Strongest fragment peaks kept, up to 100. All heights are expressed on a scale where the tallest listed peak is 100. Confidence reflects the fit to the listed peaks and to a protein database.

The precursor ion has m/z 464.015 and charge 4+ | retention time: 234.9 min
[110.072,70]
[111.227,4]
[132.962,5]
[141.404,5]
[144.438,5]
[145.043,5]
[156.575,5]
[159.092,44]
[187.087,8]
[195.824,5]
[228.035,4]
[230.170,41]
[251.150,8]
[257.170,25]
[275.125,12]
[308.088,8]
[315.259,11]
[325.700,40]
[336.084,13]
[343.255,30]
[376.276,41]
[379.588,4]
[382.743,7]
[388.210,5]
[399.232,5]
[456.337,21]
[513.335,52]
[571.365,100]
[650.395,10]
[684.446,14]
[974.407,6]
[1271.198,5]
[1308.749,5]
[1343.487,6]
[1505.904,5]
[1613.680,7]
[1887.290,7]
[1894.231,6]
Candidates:
- [TMT6plex]-LLDIAC[Methylthio]WIHHK[TMT6plex] (confident)
Bonds covered: 7 of 10; Precursor neutral mass: 1852.031 Da; Residues whose order the peaks leave open: A5-I8
Fragment matches: imm. H at 110.072, imm. W at 159.092, intact tag at 230.170, int. IH at 251.150, y2^2 at 257.170, int. HH at 275.125, int. C[Methylthio]W-CO at 308.088, a1 at 315.259, y3^2 at 325.700, int. C[Methylthio]W at 336.084, b1 at 343.255, y1 at 376.276, int. IHH at 388.210, b2 at 456.337, y2 at 513.335, b3 at 571.365, y3 at 650.395, b4 at 684.446

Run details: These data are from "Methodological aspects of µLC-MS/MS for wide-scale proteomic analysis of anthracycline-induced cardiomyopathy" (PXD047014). The sample under study is from Oryctolagus cuniculus. Sample conditions: strain: New Zealand White; material: left ventricular myocardium; tmt channels: daunorubicin-treated and saline control, 3 animals each. Peptides were produced with trypsin as the protease. For these measurements the instrument was Q Exactive and fragmentation was done by HCD.